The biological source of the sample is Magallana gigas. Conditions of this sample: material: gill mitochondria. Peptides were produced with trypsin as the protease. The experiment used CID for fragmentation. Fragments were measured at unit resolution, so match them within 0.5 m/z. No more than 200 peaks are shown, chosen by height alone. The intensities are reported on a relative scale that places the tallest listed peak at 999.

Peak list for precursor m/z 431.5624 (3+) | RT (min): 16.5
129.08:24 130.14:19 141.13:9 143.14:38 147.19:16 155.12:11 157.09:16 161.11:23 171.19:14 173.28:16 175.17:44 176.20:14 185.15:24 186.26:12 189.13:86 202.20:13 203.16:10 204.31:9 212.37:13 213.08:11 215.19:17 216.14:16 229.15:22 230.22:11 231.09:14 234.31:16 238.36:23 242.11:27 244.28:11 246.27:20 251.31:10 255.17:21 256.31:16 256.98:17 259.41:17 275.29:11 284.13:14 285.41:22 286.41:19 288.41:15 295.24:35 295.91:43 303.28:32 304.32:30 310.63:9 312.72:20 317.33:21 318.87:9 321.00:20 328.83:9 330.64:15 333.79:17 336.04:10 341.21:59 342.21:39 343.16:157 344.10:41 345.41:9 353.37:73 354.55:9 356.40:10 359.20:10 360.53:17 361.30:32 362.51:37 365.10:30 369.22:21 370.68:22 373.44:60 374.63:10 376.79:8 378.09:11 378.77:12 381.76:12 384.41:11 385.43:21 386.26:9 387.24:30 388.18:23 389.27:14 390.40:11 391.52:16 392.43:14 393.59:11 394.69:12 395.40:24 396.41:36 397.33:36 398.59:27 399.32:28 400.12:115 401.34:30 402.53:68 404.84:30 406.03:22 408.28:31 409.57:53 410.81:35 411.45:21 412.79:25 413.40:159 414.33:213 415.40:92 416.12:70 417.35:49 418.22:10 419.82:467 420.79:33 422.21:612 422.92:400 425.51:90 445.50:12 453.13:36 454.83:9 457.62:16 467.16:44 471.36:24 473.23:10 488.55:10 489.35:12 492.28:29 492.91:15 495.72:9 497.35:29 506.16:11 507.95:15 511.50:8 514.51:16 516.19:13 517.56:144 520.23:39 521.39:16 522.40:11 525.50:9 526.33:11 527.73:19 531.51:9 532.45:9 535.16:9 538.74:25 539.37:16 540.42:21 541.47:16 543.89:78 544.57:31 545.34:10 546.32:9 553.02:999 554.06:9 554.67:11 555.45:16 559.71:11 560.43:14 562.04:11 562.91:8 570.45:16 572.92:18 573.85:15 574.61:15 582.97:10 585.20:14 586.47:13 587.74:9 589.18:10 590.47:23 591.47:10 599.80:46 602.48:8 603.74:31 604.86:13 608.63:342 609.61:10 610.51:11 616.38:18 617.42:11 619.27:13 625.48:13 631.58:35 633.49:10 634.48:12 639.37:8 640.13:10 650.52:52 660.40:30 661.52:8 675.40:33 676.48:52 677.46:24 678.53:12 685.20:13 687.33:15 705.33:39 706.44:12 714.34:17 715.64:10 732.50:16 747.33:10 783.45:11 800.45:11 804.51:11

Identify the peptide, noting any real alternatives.
- STATQVDDLKSK (firm)

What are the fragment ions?
553.02 (y10^2), 343.16 (b4-18 or b7-18^2), 517.56 (y9^2), 425.51 (prec-18^3), 189.13 (b2), 705.33 (y6), 361.30 (b4), 590.47 (y5), 706.44 (y6 isotope), 591.47 (y5 isotope)

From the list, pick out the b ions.
b2 and b4.